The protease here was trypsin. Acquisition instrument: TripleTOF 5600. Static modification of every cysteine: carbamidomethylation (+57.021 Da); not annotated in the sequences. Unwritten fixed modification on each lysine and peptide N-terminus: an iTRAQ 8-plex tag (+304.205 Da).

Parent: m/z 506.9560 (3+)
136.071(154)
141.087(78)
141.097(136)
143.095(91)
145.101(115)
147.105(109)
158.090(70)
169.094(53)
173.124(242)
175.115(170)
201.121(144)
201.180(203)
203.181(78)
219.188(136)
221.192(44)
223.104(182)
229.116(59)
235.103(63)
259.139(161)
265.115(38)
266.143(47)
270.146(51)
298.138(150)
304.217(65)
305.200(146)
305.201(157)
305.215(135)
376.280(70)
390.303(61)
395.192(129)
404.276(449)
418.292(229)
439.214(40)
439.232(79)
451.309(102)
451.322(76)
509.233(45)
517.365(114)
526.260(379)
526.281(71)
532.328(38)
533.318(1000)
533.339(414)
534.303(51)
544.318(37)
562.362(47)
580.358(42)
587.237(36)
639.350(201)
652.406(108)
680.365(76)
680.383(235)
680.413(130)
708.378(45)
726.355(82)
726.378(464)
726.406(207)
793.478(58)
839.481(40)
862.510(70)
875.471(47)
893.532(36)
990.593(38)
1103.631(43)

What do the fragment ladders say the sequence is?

Precursor m/z = 506.9560, charge = 3+, neutral mass = 1517.846 Da.

The y series is read from the C-terminus and starts from water plus a proton (19.018):
y 439.232: +420.214 = a gap, left open
y 526.260: +87.028 = S
y 639.350: +113.090 = L/I
y 726.378: +87.028 = S
Last y ion to whole peptide (MH+): 792.48 = a gap, left open

b ladder as read from the N-terminus, with a proton (1.007) as the base:
b1 418.292: +417.285 = L/I with the terminal +304.21
b2 533.318: +115.026 = D
b3 680.383: +147.065 = F
b4 793.478: +113.095 = L/I

Partial sequence: LDFLSLS[420.214 Da]. L is written for L/I.

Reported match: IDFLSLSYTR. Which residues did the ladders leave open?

Gap 420.214 -> YTR (420.212)
Its calculated mass is 1517.840 Da, and the precursor gives 1517.846.

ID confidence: 0.99
Peak assignments: 439.232 y3, 526.260 y4, 639.350 y5, 726.378 y6, 418.292 b1, 533.318 b2, 680.383 b3, 793.478 b4, 158.090 y1-NH3, 259.139 y2-NH3, 509.233 y4-NH3, 708.378 y6-H2O, 862.510 b5-H2O, 390.303 a1, 652.406 a3